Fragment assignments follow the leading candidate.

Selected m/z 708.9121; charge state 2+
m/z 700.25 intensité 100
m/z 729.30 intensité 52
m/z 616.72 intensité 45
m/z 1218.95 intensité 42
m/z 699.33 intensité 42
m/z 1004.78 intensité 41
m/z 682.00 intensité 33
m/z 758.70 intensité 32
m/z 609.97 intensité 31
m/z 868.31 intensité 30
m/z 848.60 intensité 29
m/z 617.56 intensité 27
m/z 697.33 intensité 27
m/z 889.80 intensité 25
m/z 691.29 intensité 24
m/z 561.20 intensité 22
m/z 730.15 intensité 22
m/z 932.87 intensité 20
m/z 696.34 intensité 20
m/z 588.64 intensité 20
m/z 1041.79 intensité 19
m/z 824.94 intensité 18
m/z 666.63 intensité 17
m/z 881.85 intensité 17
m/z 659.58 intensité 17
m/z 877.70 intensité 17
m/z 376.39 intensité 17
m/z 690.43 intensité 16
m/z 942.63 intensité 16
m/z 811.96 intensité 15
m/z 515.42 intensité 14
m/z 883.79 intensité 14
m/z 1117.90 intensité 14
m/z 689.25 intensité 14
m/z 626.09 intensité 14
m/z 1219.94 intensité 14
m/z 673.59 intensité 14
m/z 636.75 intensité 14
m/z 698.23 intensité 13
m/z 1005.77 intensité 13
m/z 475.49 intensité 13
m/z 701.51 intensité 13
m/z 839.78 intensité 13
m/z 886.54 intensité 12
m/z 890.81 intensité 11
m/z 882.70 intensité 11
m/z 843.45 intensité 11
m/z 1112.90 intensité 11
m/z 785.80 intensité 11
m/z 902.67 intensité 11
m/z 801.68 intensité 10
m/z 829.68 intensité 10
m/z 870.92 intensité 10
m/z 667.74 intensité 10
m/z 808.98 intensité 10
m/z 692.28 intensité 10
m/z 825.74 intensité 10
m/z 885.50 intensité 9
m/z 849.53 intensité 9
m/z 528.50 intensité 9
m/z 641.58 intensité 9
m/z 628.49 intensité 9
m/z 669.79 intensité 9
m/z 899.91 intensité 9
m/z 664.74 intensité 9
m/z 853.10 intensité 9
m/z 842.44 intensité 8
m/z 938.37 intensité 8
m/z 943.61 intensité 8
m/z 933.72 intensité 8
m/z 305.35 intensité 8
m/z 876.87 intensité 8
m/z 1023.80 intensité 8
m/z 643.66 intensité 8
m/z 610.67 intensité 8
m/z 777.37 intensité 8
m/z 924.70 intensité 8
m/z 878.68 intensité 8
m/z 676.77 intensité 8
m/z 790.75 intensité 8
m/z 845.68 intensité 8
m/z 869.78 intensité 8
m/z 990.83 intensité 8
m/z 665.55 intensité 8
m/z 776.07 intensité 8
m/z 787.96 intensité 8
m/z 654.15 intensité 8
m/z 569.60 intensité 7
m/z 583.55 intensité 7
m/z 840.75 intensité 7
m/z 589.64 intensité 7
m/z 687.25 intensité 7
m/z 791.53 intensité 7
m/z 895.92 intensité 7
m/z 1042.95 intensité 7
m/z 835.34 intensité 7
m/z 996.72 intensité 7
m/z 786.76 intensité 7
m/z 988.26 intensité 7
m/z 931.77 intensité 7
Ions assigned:
ion	m/z
parent-H2O 2+	700.25
y12	1218.95
y10	1004.78
y8	758.70
y12 2+	609.97
y9	889.80
y6	588.64
b10	1041.79
b6	659.58
y4	376.39
y11	1117.90
y12 13C	1219.94
y10 13C	1005.77
y5	475.49
y9 13C	890.81
b11	1112.90
b8	829.68
b5	528.50
b6-H2O	641.58
y3	305.35
b10-H2O	1023.80
b9-H2O	924.70
y6 13C	589.64
b10 13C	1042.95
Proposed peptides: {"VVTLDMGLLVAGTK": 0.99}
Molecular formula: C63H113N15O19S; Calculated monoisotopic mass: 1415.8058 Da; Precursor mass error: +2.7 ppm; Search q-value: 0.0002; Residues whose order the peaks leave open: G7-L8, G12-K14

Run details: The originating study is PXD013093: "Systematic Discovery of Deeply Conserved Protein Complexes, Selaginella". Sampled organism(s): Selaginella moellendorffii. Sample details: run type: fraction series; material: green tissue; extract: native protein extract, size exclusion chromatography; fraction: SEC fraction 23. The protease here was trypsin. Tandem mass spectra were obtained on Orbitrap Fusion Lumos. Fragments were measured at unit resolution, so match them within 0.5 m/z.